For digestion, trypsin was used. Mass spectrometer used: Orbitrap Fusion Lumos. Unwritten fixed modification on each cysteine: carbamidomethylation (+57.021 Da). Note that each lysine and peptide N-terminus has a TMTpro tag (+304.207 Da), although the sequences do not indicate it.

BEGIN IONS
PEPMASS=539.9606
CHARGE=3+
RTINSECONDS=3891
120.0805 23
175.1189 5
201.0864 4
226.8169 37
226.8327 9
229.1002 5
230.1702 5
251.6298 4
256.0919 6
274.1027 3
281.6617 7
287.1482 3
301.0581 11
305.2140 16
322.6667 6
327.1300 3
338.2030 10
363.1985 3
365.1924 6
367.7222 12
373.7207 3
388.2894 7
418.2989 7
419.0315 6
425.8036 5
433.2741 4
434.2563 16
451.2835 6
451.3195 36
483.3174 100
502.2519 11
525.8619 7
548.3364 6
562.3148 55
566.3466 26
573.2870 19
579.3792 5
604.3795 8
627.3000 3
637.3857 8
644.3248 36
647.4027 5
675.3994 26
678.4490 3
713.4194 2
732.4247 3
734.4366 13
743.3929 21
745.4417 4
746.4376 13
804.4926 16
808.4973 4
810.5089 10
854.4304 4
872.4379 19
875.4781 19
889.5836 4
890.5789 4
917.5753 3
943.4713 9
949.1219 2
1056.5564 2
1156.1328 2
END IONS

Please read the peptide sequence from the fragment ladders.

The uncharged mass of the precursor at m/z 539.9606 (3+) is 1616.860 Da.

y series | from C-terminus | start H2O + H+ (19.018):
y1 175.1189: +156.1011 = R
y2 365.1924: +190.0735 = W(+3.99)
y3 502.2519: +137.0595 = H
y4 573.2870: +71.0351 = A
y5 644.3248: +71.0378 = A
y6 743.3929: +99.0681 = V
y7 872.4379: +129.0450 = E
y8 943.4713: +71.0334 = A
y9 1056.5564: +113.0851 = L/I
End of the y ladder to MH+: 561.31 = a gap that may be A + W, or E + Q, after taking off the terminal +304.21 (this step gives no order)

The b series goes from the N-terminus, and its starting value is a proton (1.007):
b1 434.2563: +433.2490 = E with the terminal +304.21
b2 562.3148: +128.0585 = Q
b3 675.3994: +113.0846 = L/I
b4 746.4376: +71.0382 = A
b5 875.4781: +129.0405 = E

The assignment is EQLAEVAAHW(kyn)R, and calculation gives its mass as 1616.860 Da. Telling L from I takes more than these masses.

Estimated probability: 0.90
What each peak is: 175.1189 y1 | 251.6298 y3^2 | 287.1482 y4^2 | 305.2140 intact tag | 322.6667 y5^2 | 365.1924 y2 | 434.2563 b1 | 502.2519 y3 | 562.3148 b2 | 573.2870 y4 | 627.3000 y5-NH3 | 644.3248 y5 | 647.4027 a3 | 675.3994 b3 | 743.3929 y6 | 746.4376 b4 | 854.4304 y7-H2O | 872.4379 y7 | 875.4781 b5 | 943.4713 y8 | 1056.5564 y9